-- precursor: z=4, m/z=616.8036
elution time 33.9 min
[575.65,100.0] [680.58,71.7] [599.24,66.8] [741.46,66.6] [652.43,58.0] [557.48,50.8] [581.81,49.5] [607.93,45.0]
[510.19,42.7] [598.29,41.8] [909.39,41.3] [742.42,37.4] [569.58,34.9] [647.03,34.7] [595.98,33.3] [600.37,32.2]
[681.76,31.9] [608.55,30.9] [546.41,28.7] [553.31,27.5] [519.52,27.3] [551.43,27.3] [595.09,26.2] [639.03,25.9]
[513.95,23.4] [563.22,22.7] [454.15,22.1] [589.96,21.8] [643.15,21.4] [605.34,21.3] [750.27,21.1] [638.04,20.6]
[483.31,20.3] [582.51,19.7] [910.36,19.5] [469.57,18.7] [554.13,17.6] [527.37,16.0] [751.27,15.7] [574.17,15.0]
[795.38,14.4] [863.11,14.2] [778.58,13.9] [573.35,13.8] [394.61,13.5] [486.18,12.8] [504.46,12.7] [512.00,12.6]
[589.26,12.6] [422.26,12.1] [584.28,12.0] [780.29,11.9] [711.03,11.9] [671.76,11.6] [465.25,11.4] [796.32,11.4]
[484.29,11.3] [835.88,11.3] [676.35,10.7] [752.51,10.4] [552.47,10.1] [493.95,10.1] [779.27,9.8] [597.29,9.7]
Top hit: RKLEVDSHSLHGPVNDEESSTK (0.99)
Modified residues: none | Elemental formula: C102H166N32O39 | Precursor error: -5.6 ppm | Explained intensity: 37% | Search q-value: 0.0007 | Taxon: Homo sapiens | Residues whose order the peaks leave open: R1-E4, V5-D6, S7-H11, G12-V14, S19-K22
Fragment ions: 422.26: y4, 527.37: b4, 551.43: y5, 552.47: y5 13C, 557.48: b15+++, 575.65: y16+++, 581.81: y11++, 595.98: b16+++, 647.03: y18+++, 680.58: b12++ or y6, 741.46: b6, 742.42: b6 13C, 778.58: b14++, 795.38: y7, 909.39: y8, 910.36: y8 13C

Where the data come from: The sample material stems from Homo sapiens. The enzyme used for digestion was trypsin. The measurements used LTQ Orbitrap Velos as the mass spectrometer and CID for fragmentation. Low-resolution MS/MS; allow 0.5 m/z on fragment masses.